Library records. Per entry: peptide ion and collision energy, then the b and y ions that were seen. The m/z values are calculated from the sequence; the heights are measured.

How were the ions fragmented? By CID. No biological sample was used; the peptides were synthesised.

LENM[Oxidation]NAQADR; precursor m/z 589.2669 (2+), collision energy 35
175.119 125 y1+
243.134 232 b2+
290.146 143 y2+
357.177 178 b3+
361.183 500 y3+
468.204 999 y8++
489.242 678 y4+
504.212 214 b4+
532.725 178 y9++
560.279 446 y5+
618.255 107 b5+
674.322 767 y6+
689.292 18 b6+
817.351 71 b7+
821.357 339 y7+
888.388 71 b8+
935.400 928 y8+
1003.415 161 b9+
1064.443 18 y9+

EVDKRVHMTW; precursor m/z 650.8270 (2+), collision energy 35
205.097 43 y1+
306.145 304 y2+
432.738 87 b7++
437.185 174 y3+
479.258 999 y7++
498.258 217 b8++
536.771 261 y8++
548.782 869 b9++
574.244 174 y4+
586.306 174 y9++
628.341 391 b5+
673.313 87 y5+
727.410 130 b6+
829.414 130 y6+
864.469 304 b7+
957.509 130 y7+
995.509 261 b8+
1072.536 87 y8+

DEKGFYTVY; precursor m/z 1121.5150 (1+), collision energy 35
373.172 10 b3+
430.193 20 b4+
577.262 130 b5+
692.329 10 y5+
740.325 430 b6+
749.350 10 y6+
841.373 240 b7+
877.445 240 y7+
940.441 999 b8+
1006.488 340 y8+

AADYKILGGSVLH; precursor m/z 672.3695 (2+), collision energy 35
258.108 160 b3+
269.161 170 y2+
368.229 60 y3+
388.221 20 b7++
421.172 170 b4+
455.261 70 y4+
462.287 80 y9++
488.759 20 b10++
512.283 230 y5+
538.293 30 b11++
543.819 779 y10++
549.267 120 b5+
569.304 999 y6+
594.835 20 b12++
601.332 290 y11++
636.851 110 y12++
662.351 300 b6+
682.388 639 y7+
775.435 669 b7+
795.472 929 y8+
832.456 190 b8+
889.478 70 b9+
923.567 290 y9+
976.510 70 b10+
1075.578 210 b11+
1086.631 50 y10+
1188.662 609 b12+
1201.658 30 y11+

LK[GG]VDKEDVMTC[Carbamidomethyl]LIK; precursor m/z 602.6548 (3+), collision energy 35
187.144 20 y3++
260.197 40 y2+
285.666 10 b4++
317.683 20 y5++
349.713 10 b5++
356.229 210 b2+
373.281 50 y3+
383.204 80 y6++
414.235 140 b6++
432.738 30 y7++
455.298 170 b3+
471.748 390 b7++
490.251 30 y8++
521.282 559 b8++
533.312 160 y4+
554.772 20 y9++
570.325 130 b4+
586.803 180 b9++
618.820 70 y10++
634.359 629 y5+
637.326 90 b10++
676.333 170 y11++
698.420 100 b5+
717.342 250 b11++
725.868 779 y12++
765.400 999 y6+
773.884 120 b12++
827.462 70 b6+
830.426 180 b13++
846.937 170 y13++
864.468 270 y7+
942.489 120 b7+
979.495 130 y8+
1041.557 90 b8+
1108.538 50 y9+
1172.598 20 b9+

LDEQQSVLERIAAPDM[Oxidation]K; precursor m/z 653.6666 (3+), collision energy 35
229.118 120 b2+
253.618 10 y4++
294.148 210 y2+
358.161 50 b3+
409.175 20 y3+
459.247 130 y8++
486.219 90 b4+
506.228 260 y4+
523.769 180 y9++
577.265 390 y5+
580.311 410 y10++
599.807 210 b10++
614.278 110 b5+
629.845 270 y11++
648.302 50 y6+
673.361 629 y12++
691.867 340 b12++
701.310 40 b6+
727.386 170 b13++
737.390 440 y13++
761.386 60 y7+
775.912 30 b14++
800.378 60 b7+
801.419 450 y14++
833.426 150 b15++
865.941 999 y15++
906.943 40 b16++
913.463 30 b8+
923.454 509 y16++
1042.505 10 b9+
1311.690 10 b11+
1382.727 10 b12+

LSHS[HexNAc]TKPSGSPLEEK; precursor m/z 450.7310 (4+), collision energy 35
147.113 20 y1+
259.645 20 y4++
276.155 220 y2+
286.484 30 b6+++
308.171 919 y5++
338.182 30 b3+
347.845 10 b8+++
351.687 40 y6++
357.861 30 y10+++
365.174 60 b5++
391.543 10 y11+++
395.863 80 b10+++
405.198 999 y3+
423.714 60 y8++
428.214 410 b11+++
429.222 70 b6++
472.240 50 y9++
477.748 40 b7++
488.247 20 y12+++
508.923 60 b13+++
518.282 240 y4+
521.264 120 b8++
536.288 40 y10++
549.775 20 b9++
551.937 20 b14+++
562.944 340 y14+++
586.812 30 y11++
593.291 729 b10++
615.335 170 y5+
628.294 20 b4+
641.817 250 b11++
698.359 220 b12++
729.341 10 b5+
731.867 60 y12++
762.881 10 b13++

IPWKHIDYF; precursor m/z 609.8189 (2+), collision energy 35
211.144 30 b2+
329.150 170 y2+
331.692 10 b5++
347.663 10 y5++
397.223 30 b3+
411.711 30 y6++
444.177 40 y3+
445.748 70 b7++
504.751 230 y7++
525.318 90 b4+
527.279 579 b8++
553.277 999 y8++
557.261 30 y4+
662.377 30 b5+
694.320 100 y5+
775.461 160 b6+
822.414 80 y6+
890.488 190 b7+
1008.494 140 y7+
1053.552 40 b8+
1105.547 50 y8+

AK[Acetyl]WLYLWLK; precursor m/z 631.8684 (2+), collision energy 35
242.150 220 b2+
260.197 40 y2+
352.692 10 b5++
409.234 20 b6++
418.257 30 y6++
428.229 220 b3+
446.276 140 y3+
502.274 70 b7++
511.297 60 y7++
541.313 160 b4+
559.360 200 y4+
596.350 70 y8++
704.377 140 b5+
722.424 210 y5+
817.461 160 b6+
835.508 240 y6+
1003.540 80 b7+
1021.587 999 y7+
1116.624 200 b8+

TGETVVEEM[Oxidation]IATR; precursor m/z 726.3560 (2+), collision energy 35
276.167 180 y2+
288.119 50 b3+
347.204 130 y3+
368.687 10 y6++
389.167 40 b4+
460.288 120 y4+
488.235 200 b5+
582.800 20 y10++
587.304 150 b6+
607.323 100 y5+
647.321 30 y11++
675.832 10 y12++
716.346 110 b7+
736.366 170 y6+
845.389 50 b8+
865.408 529 y7+
964.477 999 y8+
992.424 50 b9+
1063.545 130 y9+
1105.508 130 b10+
1164.593 80 y10+
1176.545 280 b11+
1277.593 70 b12+

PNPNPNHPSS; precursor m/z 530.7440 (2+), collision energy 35
212.103 340 b2+
290.135 110 y3+
386.180 10 b7++
423.199 60 b4+
425.196 140 y8++
427.194 30 y4+
478.223 70 b9++
482.218 40 y9++
520.251 10 b5+
634.294 10 b6+
638.289 190 y6+
752.332 10 y7+
771.353 220 b7+
849.385 999 y8+
963.428 20 y9+

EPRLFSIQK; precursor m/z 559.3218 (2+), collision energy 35
486.269 20 b8++
494.801 999 y8++
843.472 30 b7+
971.531 30 b8+

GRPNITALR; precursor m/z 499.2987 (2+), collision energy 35
175.119 180 y1+
214.130 220 b2+
288.203 20 y2+
311.183 20 b3+
355.701 30 b7++
359.240 60 y3+
392.737 410 y7++
412.243 30 b8++
425.226 30 b4+
460.288 160 y4+
470.788 70 y8++
538.310 50 b5+
573.372 110 y5+
639.357 60 b6+
687.415 70 y6+
710.394 190 b7+
784.468 999 y7+
823.478 350 b8+

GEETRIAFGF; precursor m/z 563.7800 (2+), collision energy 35
166.086 70 y1+
187.071 40 b2+
223.108 350 y2+
316.114 20 b3+
370.176 490 y3+
379.196 10 b7++
406.227 20 y7++
417.162 60 b4+
441.213 130 y4+
452.730 70 b8++
470.748 130 y8++
481.241 190 b9++
535.269 100 y9++
554.297 350 y5+
573.263 160 b5+
686.347 400 b6+
710.398 70 y6+
757.384 999 b7+
811.446 130 y7+
904.452 879 b8+
940.489 140 y8+
961.474 250 b9+